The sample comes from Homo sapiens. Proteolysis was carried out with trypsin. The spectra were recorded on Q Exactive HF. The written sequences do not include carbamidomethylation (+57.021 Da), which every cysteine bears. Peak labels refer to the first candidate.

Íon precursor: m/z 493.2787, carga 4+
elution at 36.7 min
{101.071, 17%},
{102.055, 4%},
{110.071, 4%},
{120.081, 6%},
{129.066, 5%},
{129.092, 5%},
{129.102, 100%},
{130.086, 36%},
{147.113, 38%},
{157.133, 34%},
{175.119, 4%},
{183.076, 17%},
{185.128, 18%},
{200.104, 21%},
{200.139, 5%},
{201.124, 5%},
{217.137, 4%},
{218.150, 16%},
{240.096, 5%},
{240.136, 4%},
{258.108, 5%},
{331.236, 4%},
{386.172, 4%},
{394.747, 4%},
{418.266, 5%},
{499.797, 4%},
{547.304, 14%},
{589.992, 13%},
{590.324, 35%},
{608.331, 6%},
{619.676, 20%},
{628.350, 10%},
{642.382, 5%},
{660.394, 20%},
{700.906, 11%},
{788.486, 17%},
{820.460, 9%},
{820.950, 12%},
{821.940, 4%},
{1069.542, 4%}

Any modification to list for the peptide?
Nope.

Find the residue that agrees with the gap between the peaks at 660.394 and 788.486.
The gap equals 128.092 and corresponds to lysine (K), which has a residue mass of 128.095.

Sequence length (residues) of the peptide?
17 amino acid residues.

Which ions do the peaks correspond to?
101.07: imm(Q); 102.06: imm(E); 129.10: y(1)-H2O; 130.09: y(1)-NH3; 147.11: y(1); 157.13: a(2); 185.13: b(2); 200.10: int(AQ); 200.14: y(2)-H2O; 201.12: y(2)-NH3; 218.15: y(2); 240.10: int(QE-H2O); 258.11: int(QE); 331.24: y(3); 394.75: y(7) 2+; 418.27: y(4); 499.80: y(9)-NH3 2+; 547.30: y(5); 619.68: y(16) 3+; 628.35: y(11)-NH3 2+; 642.38: y(6)-H2O; 660.39: y(6); 700.91: y(12) 2+; 788.49: y(7); 820.46: y(14)-H2O 2+; 820.95: y(14)-NH3 2+

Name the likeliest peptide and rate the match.
LAQQEKQEQVKIESLAK (0.99)

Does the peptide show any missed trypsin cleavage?
2 found, after K6 and K11.

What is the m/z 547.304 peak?
m/z 547.304 is due to y(5), that is, the last 5 residues (ESLAK), charge 1+.